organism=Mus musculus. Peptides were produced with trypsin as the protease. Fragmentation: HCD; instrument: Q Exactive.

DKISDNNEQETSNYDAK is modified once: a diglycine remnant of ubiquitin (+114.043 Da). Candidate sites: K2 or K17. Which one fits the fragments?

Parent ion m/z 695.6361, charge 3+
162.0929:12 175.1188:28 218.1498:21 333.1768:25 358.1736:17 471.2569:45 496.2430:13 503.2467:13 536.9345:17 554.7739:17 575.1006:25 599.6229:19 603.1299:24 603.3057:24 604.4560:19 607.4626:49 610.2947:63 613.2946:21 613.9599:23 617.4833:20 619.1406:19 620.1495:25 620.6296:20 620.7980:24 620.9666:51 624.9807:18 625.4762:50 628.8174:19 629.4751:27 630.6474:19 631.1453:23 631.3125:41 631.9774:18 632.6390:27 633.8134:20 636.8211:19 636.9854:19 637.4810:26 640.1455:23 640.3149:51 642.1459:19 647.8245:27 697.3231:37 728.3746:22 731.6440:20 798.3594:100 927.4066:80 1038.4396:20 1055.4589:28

Site = K2; peptide = DK(+114.04)ISDNNEQETSNYDAK. b3 at 471.2569, y7 at 798.3594 and y8 at 927.4066: consistent with K2, not with K17.

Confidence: confident
Ions assigned:
218.1498 → y2
333.1768 → y3
496.2430 → y4
610.2947 → y5
697.3231 → y6
798.3594 → y7
927.4066 → y8
1055.4589 → y9
358.1736 → b2
471.2569 → b3
1038.4396 → y9-NH3